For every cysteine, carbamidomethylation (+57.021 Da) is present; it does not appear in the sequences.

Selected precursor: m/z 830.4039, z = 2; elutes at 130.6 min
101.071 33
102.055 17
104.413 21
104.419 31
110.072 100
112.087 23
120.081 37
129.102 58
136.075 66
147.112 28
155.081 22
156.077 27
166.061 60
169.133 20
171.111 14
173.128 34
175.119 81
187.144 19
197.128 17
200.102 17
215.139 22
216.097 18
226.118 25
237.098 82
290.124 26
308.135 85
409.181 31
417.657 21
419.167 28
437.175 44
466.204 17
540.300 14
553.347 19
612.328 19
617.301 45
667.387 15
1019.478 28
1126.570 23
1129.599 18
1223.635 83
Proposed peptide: [Formyl]-HAAEPPLALDGQAADR [35%]
Measured neutral mass: 1658.793 Da
Peak labels: 110.072 [immonium H] | 308.135 [b3] | 1223.635 [y12] | 237.098 [b2] | 175.119 [y1] | 166.061 [b1] | 617.301 [y6] | 437.175 [b4] | 101.071 [immonium Q] | 409.181 [a4] | 419.167 [b4-18] | 290.124 [b3-18] | 112.087 [immonium R-17] | 612.328 [y12^2] | 102.055 [immonium E] | 200.102 [internal QA]

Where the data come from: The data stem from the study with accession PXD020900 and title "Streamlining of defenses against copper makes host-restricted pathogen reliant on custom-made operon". Species sampled: Bordetella bronchiseptica. Experimental condition: material: cells; medium: Stainer-Scholte medium. The peptides result from digestion with trypsin. The measurements were made on Q Exactive.